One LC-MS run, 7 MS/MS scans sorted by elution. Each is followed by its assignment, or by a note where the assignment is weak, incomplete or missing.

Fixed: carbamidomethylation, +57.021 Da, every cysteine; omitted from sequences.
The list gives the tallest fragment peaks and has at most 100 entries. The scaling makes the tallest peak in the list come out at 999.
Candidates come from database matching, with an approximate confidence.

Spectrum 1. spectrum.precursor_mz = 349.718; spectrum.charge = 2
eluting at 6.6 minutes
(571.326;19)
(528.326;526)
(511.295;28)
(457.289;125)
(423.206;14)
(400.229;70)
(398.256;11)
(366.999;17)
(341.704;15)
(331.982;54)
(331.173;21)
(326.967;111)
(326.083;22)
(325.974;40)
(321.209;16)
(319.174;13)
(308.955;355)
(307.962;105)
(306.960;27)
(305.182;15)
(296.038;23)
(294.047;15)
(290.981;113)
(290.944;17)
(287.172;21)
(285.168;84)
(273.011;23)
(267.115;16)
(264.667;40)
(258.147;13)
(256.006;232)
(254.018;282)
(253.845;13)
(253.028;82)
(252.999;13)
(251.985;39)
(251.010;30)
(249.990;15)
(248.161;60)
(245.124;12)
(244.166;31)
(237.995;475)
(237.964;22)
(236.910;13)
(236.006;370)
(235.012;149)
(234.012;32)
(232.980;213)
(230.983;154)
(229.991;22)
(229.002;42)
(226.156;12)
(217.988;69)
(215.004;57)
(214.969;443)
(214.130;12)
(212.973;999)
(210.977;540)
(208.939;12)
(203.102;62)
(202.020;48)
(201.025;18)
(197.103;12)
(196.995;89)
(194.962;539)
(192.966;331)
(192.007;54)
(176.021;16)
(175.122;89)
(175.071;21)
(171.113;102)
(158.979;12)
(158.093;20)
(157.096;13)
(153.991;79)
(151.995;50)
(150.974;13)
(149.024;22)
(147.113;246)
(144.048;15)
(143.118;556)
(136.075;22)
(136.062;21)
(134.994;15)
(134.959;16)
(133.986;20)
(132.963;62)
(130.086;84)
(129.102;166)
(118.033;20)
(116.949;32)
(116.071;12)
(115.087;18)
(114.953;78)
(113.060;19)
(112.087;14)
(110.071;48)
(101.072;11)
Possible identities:
1. GLAGRPK (confidence 75%)
Fragment matches:
112.087  R-NH3 immonium
129.102  y(1)-H2O
130.086  y(1)-NH3
143.118  a(2)
147.113  y(1)
171.113  b(2)
226.156  y(2)-H2O
244.166  y(2)
264.667  y(5)²⁺
321.209  y(6)²⁺
457.289  y(4)
511.295  y(5)-NH3
528.326  y(5)

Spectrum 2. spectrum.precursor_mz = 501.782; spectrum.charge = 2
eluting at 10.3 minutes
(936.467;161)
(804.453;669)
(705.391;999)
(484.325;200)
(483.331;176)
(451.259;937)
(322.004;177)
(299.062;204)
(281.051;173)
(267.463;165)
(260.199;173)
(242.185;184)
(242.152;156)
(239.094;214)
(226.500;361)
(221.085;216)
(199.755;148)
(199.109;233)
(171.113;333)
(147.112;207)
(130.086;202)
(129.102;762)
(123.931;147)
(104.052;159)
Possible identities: none found

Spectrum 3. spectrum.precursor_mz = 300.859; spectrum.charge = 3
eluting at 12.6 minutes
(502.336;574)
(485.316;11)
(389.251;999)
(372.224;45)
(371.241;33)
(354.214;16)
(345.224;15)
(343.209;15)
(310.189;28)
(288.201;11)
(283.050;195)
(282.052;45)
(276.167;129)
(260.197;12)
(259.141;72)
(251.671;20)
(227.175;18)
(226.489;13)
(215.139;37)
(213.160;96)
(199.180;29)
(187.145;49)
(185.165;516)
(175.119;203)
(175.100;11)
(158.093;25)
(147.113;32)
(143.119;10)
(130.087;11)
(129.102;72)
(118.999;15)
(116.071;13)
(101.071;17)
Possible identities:
1. QAAKLLTR (confidence 85%)
Bonds covered: 4 of 7
Stretches of unproven order: Q1-K4
Fragment matches:
101.071  a(1)
158.093  y(1)-NH3
175.119  y(1)
187.145  internal LT-CO
199.180  internal LL-CO
215.139  internal LT
227.175  internal LL
251.671  y(4)²⁺
259.141  y(2)-NH3
276.167  y(2)
371.241  y(3)-H2O
372.224  y(3)-NH3
389.251  y(3)
502.336  y(4)

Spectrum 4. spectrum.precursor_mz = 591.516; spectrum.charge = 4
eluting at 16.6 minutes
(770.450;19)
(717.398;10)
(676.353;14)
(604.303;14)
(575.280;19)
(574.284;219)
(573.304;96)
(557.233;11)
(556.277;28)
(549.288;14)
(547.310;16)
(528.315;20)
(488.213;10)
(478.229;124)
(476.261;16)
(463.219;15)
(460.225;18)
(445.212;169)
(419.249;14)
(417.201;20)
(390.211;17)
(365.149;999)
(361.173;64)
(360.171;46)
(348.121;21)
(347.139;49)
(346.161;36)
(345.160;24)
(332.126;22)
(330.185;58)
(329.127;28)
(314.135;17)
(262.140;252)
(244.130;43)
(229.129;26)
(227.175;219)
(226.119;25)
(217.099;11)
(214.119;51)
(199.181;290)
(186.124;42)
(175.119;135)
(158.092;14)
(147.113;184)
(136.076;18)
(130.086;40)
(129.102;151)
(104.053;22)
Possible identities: unidentified

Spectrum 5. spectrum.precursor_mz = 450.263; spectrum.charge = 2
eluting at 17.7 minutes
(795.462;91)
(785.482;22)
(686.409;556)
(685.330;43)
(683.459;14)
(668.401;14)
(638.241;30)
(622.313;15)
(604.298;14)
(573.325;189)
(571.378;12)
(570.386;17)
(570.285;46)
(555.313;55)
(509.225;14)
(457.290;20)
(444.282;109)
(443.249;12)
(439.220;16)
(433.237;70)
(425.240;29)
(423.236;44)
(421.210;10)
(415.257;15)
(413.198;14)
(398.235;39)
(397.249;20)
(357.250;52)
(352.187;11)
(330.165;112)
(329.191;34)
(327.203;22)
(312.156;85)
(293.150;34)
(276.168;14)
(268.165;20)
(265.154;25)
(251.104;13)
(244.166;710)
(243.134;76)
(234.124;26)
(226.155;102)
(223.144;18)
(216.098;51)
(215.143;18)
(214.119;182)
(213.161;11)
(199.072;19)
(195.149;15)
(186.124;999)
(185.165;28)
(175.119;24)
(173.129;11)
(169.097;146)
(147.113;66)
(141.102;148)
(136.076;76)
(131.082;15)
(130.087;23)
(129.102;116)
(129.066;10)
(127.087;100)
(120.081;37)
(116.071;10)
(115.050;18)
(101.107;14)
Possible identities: no peptide assigned

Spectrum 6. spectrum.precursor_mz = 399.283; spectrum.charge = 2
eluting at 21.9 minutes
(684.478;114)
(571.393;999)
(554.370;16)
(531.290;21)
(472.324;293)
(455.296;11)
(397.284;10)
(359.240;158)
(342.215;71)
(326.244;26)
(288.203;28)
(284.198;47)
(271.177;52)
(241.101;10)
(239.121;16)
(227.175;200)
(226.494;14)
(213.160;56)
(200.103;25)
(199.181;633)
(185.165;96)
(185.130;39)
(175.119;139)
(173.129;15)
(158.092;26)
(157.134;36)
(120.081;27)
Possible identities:
1. LIVIAIR (confidence 95%)
Bonds covered: 6 of 6
Stretches of unproven order: none
Fragment matches:
157.134  internal IA-CO
158.092  y(1)-NH3
175.119  y(1)
185.130  internal IA
185.165  internal IV-CO
199.181  a(2)
213.160  internal IV
227.175  b(2)
271.177  y(2)-NH3
284.198  internal VIA
288.203  y(2)
326.244  b(3)
342.215  y(3)-NH3
359.240  y(3)
397.284  internal IVIA
455.296  y(4)-NH3
472.324  y(4)
554.370  y(5)-NH3
571.393  y(5)
684.478  y(6)

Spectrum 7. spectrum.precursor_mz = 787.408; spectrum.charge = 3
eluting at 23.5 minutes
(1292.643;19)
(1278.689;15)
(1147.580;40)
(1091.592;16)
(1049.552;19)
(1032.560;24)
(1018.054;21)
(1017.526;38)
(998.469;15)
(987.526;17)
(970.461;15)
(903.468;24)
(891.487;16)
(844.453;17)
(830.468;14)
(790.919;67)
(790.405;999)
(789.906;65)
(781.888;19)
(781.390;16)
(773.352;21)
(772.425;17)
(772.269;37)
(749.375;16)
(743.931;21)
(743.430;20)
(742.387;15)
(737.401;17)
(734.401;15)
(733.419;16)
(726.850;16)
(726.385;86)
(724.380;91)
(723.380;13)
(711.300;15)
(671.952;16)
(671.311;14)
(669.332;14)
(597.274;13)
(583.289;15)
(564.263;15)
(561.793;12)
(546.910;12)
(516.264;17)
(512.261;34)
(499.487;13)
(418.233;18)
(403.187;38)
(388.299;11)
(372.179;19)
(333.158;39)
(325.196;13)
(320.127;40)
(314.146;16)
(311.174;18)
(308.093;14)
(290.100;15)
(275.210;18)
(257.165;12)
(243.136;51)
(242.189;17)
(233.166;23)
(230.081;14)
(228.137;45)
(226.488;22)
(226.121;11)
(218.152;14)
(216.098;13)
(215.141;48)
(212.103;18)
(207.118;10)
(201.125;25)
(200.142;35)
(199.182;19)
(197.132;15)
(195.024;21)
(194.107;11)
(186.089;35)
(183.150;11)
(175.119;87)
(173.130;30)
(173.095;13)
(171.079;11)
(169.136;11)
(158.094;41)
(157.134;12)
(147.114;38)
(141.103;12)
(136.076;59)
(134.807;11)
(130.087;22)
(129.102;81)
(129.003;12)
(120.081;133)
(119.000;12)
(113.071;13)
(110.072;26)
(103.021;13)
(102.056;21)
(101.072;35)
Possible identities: not identified

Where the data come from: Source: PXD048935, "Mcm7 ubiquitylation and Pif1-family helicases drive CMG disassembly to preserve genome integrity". Species sampled: Saccharomyces cerevisiae. Sample conditions: strain: W303 background; material: cell extract immunoprecipitate; time: mid S-phase; extract: IgG immunoprecipitation, gel lane cut into 40 slices. The protease used was trypsin. Instrument of acquisition: Orbitrap Exploris 480.